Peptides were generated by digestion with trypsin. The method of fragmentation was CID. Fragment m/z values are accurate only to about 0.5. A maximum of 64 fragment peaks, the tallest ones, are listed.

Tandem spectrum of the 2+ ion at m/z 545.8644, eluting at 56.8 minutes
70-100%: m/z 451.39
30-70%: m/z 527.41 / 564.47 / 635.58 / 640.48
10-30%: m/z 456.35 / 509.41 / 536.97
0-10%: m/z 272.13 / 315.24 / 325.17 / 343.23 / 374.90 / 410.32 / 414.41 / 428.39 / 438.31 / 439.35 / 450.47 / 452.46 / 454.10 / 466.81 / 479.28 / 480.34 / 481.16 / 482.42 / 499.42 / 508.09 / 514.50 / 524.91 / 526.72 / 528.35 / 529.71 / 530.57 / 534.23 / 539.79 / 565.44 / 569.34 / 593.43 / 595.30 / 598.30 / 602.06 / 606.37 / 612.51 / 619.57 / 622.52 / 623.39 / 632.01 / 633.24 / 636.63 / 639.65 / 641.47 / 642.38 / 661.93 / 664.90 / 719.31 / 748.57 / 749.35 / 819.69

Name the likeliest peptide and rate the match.
  SALALAIK(tmtpro): 99%

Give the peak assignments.
451.39 → y1
564.47 → y2
635.58 → y3
748.57 → y4
272.13 → b3
343.23 → b4
456.35 → b5
527.41 → b6
640.48 → b7
438.31 → b5-H2O
509.41 → b6-H2O
622.52 → b7-H2O
428.39 → a5
499.42 → a6
612.51 → a7
536.97 → precursor-H2O++
439.35 → b5-H2O iso1
452.46 → y1 iso1
528.35 → b6 iso1
565.44 → y2 iso1
623.39 → b7-H2O iso1
636.63 → y3 iso1
641.47 → b7 iso1

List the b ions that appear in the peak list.
b3, b4, b5, b6 and b7.

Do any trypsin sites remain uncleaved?
None.

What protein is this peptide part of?
Proteasome subunit alpha type-4 (PSMA4, P25789), residues 188 to 195.